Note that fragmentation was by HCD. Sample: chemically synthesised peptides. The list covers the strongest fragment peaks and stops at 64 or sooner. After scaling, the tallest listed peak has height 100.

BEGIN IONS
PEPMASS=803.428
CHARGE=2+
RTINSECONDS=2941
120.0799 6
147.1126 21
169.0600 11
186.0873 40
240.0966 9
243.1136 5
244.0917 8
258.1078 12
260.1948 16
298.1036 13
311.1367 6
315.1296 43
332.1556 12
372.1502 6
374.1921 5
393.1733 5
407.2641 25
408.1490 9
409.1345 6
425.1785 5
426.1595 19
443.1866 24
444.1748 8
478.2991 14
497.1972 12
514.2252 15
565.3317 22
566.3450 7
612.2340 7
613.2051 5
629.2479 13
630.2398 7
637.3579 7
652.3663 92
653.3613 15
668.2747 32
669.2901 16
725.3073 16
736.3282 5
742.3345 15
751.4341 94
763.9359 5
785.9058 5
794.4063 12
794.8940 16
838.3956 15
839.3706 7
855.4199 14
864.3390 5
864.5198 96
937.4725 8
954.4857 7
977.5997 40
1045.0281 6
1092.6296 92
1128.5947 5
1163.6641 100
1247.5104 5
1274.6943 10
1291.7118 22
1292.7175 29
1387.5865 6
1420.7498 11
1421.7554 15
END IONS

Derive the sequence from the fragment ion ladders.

Precursor at m/z 803.428 and 2+, hence neutral mass 1604.841 Da.

The y-ion series, read from the C-terminus, with a start of 19.018 (water plus a proton):
y1 147.1126: +128.0948 = K
y2 260.1948: +113.0822 = L/I
y3 407.2641: +147.0693 = F
y4 478.2991: +71.0350 = A
y5 565.3317: +87.0326 = S
y6 652.3663: +87.0346 = S
y7 751.4341: +99.0678 = V
y8 864.5198: +113.0857 = L/I
y9 977.5997: +113.0799 = L/I
y10 1092.6296: +115.0299 = D
y11 1163.6641: +71.0345 = A
y12 1291.7118: +128.0477 = Q
y13 1420.7498: +129.0380 = E
From the last y ion to the whole peptide (MH+): 185.10 = a mass that would fit A + N, or G + K, or G + Q

b ladder, read from the N-terminal end, beginning with a proton (1.007):
b2 186.0873: +185.0800 = a mass that would fit A + N, or G + Q
b3 315.1296: +129.0423 = E
b4 443.1866: +128.0570 = Q
b5 514.2252: +71.0386 = A
b6 629.2479: +115.0227 = D
b7 742.3345: +113.0866 = L/I
b8 855.4199: +113.0854 = L/I
b9 954.4857: +99.0658 = V

That gives [185.0800]EQADLLVSSAFLK; these steps do not settle the rest. L = Leu or Ile.

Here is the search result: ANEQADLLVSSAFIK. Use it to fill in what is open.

AN weighs 185.080, for the gap of 185.0800.
Calculated mass 1604.841 Da; observed 1604.841 Da.

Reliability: very high, 99%
Peaks accounted for: {"120.0799": "immonium F", "147.1126": "y1", "169.0600": "b2-NH3", "186.0873": "b2", "240.0966": "int EQ-H2O", "244.0917": "int NE", "258.1078": "int EQ", "260.1948": "y2", "298.1036": "b3-NH3", "315.1296": "b3", "372.1502": "int NEQ", "393.1733": "int SSAF", "407.2641": "y3", "425.1785": "b4-H2O", "426.1595": "b4-NH3", "443.1866": "b4", "444.1748": "int EQAD", "478.2991": "y4", "497.1972": "b5-NH3", "514.2252": "b5", "565.3317": "y5", "629.2479": "b6", "637.3579": "y12-H2O^2", "652.3663": "y6", "725.3073": "b7-NH3", "742.3345": "b7", "751.4341": "y7", "838.3956": "b8-NH3", "855.4199": "b8", "864.5198": "y8", "954.4857": "b9", "977.5997": "y9", "1092.6296": "y10", "1163.6641": "y11", "1274.6943": "y12-NH3", "1291.7118": "y12", "1292.7175": "y12 isotope", "1420.7498": "y13", "1421.7554": "y13 isotope"}